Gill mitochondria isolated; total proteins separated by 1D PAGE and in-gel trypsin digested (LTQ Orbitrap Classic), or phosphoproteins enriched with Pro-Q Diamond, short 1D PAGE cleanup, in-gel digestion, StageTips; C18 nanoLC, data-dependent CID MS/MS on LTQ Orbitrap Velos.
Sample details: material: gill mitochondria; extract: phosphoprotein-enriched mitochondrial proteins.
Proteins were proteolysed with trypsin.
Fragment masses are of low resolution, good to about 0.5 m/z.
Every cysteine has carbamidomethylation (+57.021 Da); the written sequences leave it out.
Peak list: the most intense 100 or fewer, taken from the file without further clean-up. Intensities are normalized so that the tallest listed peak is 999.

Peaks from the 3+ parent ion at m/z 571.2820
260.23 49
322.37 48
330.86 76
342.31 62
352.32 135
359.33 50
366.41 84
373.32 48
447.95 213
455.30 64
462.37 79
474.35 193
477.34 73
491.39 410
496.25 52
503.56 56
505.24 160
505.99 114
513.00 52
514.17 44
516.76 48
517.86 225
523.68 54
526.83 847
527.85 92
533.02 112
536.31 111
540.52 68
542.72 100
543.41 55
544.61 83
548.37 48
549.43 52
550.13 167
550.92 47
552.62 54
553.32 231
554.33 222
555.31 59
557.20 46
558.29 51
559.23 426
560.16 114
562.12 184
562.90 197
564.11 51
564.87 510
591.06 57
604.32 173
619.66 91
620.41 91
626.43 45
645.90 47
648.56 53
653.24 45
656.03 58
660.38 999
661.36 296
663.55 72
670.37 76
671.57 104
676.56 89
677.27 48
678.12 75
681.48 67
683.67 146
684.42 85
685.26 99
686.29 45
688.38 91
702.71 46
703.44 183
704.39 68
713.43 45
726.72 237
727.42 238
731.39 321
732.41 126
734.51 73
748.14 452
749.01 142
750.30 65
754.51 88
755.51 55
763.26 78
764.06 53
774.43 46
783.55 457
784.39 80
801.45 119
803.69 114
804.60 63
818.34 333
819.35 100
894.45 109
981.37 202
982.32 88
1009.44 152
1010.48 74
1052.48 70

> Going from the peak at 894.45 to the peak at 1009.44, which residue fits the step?
The difference is 114.99, which corresponds to aspartate (D), residue mass 115.03.

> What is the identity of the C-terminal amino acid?
Residue: lysine (K).

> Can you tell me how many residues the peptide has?
15 amino acid residues.

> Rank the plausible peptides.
{"TGTICAVDYAWDVLK": "confident"}

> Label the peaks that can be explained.
- 660.38: y5
- 526.83: b10^2+
- 783.55: b14^2+
- 491.39: b9^2+
- 818.34: b8
- 731.39: y6
- 661.36: y5 isotope
- 726.72: y12^2+ or b13^2+
- 517.86: b10-H2O^2+
- 447.95: y7^2+
- 981.37: b9
- 474.35: y4
- 703.44: b7
- 604.32: b6
- 505.24: y8^2+ or a5
- 1009.44: y8
- 352.32: b7^2+
- 732.41: y6 isotope
- 894.45: y7
- 819.35: b8 isotope
- 619.66: b11^2+
- 982.32: b9 isotope
- 366.41: y6^2+
- 670.37: y11^2+
- 1010.48: y8 isotope
- 1052.48: b10
- 704.39: b7 isotope
- 359.33: y3
- 373.32: b4
- 713.43: y6-H2O